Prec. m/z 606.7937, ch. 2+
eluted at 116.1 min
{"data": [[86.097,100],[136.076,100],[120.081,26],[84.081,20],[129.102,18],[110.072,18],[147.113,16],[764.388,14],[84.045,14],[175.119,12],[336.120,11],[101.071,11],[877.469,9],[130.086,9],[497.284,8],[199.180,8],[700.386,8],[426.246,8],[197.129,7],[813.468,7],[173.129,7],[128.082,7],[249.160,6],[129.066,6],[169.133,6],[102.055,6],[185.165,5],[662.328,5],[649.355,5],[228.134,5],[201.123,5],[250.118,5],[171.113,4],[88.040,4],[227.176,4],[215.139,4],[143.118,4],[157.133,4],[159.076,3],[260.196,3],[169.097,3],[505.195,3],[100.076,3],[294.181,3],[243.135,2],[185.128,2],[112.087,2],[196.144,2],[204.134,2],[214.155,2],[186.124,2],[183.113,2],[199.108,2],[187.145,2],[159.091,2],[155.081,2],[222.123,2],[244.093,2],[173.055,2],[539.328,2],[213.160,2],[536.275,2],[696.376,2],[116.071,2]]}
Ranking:
1. DGYIDLM(ox)ELK - 99%
Mods: oxidation on M7 | Elemental formula: C53H85N11O19S | Monoisotopic mass: 1211.5744 Da | Mass error: -1.3 ppm | Matched intensity: 62% | Bonds covered: 7 of 9 | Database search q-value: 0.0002
Identified fragments:
- 84.045: imm E-H2O
- 84.081: imm K-NH3
- 86.097: imm L/I
- 88.040: a1+
- 102.055: imm E
- 129.102: y1-H2O+
- 130.086: y1-NH3+
- 136.076: imm Y
- 147.113: y1+
- 173.055: b2+
- 215.139: internal-EL-CO
- 243.135: internal-EL
- 260.196: y2+
- 336.120: b3+
- 505.195: internal-DLM(ox)E
- 536.275: y4+
- 649.355: y5+
- 700.386: y6-CH4SO+
- 764.388: y6+
- 813.468: y7-CH4SO+
- 877.469: y7+

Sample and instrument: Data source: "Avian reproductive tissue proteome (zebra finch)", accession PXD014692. Sample species: Taeniopygia guttata. Recorded for this sample: run type: fraction series; extract: RIPA buffer protein extract, SDS-PAGE in-gel tryptic digest. The peptides come from proteins digested with trypsin. Precursors were fragmented using HCD; instrument: Q Exactive.